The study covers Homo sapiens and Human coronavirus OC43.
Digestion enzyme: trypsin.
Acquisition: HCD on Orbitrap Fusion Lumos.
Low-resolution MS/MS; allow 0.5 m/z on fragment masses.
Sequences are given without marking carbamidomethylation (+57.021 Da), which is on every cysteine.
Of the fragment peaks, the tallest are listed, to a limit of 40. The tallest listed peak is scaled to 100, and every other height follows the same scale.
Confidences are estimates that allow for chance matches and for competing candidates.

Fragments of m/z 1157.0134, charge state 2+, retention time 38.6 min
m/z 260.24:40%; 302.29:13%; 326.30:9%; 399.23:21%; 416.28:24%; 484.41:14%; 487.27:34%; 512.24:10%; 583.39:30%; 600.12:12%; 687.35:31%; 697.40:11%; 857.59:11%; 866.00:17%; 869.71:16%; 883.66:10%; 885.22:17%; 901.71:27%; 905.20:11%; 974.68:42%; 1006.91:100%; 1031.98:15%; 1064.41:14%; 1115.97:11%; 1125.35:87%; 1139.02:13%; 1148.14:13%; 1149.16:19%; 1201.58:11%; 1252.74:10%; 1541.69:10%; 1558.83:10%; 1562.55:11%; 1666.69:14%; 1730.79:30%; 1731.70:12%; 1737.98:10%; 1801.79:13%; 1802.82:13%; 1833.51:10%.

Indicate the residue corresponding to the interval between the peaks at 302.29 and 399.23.
Taking the difference yields 96.94, in agreement with proline (P), residue mass 97.05.

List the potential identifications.
GEDPLAGDQNDHDM[+15.9949]DSIAGVLK
Reliability: 0.99

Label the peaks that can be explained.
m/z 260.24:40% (y(2)); 302.29:13% (b(3)); 326.30:9% (unknown); 399.23:21% (b(4)); 416.28:24% (y(4)); 484.41:14% (a(5)); 487.27:34% (y(5)); 512.24:10% (b(5)); 583.39:30% (b(6)); 600.12:12% (y(6)); 687.35:31% (y(7)); 697.40:11% (unknown); 857.59:11% (unknown); 866.00:17% (y(16)²⁺); 869.71:16% (unknown); 883.66:10% (b(9)); 885.22:17% (unknown); 901.71:27% (y(17)²⁺); 905.20:11% (unknown); 974.68:42% (unknown); 1006.91:100% (y(19)²⁺); 1031.98:15% (unknown); 1064.41:14% (y(10)); 1115.97:11% (unknown); 1125.35:87% (unknown); 1139.02:13% (unknown); 1148.14:13% (prec-H2O²⁺); 1149.16:19% (unknown); 1201.58:11% (y(11)); 1252.74:10% (unknown); 1541.69:10% (y(14)-NH3); 1558.83:10% (y(14)); 1562.55:11% (unknown); 1666.69:14% (unknown); 1730.79:30% (y(16)); 1731.70:12% (y(16) iso1); 1737.98:10% (unknown); 1801.79:13% (y(17)); 1802.82:13% (y(17) iso1); 1833.51:10% (unknown).

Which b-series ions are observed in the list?
b3, b4, b5, b6 and b9.

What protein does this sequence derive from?
SLIT-ROBO Rho GTPase-activating protein 2 (SRGAP2, O75044, Homo sapiens), residues 545 to 566.

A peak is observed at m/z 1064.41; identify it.
Peak at m/z 1064.41, assigned y(10): the last 10 residues (DMDSIAGVLK), charge 1+.